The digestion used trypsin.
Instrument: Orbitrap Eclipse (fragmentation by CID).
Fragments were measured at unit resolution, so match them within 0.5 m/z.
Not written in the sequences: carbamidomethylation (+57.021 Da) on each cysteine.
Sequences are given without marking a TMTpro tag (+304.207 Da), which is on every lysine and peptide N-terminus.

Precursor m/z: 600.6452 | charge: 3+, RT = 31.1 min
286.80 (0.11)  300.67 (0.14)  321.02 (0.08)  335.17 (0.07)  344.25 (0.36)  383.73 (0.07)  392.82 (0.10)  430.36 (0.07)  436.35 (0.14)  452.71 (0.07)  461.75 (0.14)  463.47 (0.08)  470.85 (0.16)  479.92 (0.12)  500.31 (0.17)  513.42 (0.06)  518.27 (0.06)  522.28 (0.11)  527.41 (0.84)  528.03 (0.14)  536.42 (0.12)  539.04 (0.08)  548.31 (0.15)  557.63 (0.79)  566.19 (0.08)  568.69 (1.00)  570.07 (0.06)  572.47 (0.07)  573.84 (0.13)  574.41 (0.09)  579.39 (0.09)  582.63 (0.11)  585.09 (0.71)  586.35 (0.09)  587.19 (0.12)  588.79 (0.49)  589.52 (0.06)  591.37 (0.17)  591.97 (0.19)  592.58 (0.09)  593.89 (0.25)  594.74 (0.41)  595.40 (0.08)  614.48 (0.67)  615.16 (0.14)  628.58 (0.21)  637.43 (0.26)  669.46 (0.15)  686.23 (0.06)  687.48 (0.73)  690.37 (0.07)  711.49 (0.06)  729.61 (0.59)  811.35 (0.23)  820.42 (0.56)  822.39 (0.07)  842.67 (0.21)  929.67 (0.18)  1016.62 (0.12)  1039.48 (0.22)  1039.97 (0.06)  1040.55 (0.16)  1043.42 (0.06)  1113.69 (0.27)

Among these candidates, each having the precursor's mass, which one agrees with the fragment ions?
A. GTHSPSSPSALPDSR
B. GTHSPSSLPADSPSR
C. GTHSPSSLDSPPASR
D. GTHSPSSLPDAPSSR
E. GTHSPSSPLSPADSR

(C)
Matches among the b and y ions: 15 for A, 16 for B, 21 for C, 16 for D and 16 for E.

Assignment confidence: 99%
Labelled peaks:
m/z 527.41: y5
m/z 557.63: y11(2+)
m/z 687.48: b4
m/z 585.09: b9-H2O(2+)
m/z 614.48: y6
m/z 729.61: y7
m/z 594.74: prec-H2O(3+)
m/z 344.25: b4(2+)
m/z 1113.69: y11
m/z 637.43: b10(2+)
m/z 593.89: b9(2+)
m/z 842.67: y8
m/z 628.58: b10-H2O(2+)
m/z 591.97: y12-H2O(2+)
m/z 929.67: y9
m/z 470.85: b7-H2O(2+)
m/z 669.46: y13(2+) or b4-H2O
m/z 436.35: b6(2+)
m/z 479.92: b7(2+)
m/z 536.42: b8(2+)
m/z 1016.62: y10
m/z 392.82: b5(2+)
m/z 463.47: b2
m/z 572.47: a3
m/z 430.36: y4
m/z 686.23: b11(2+)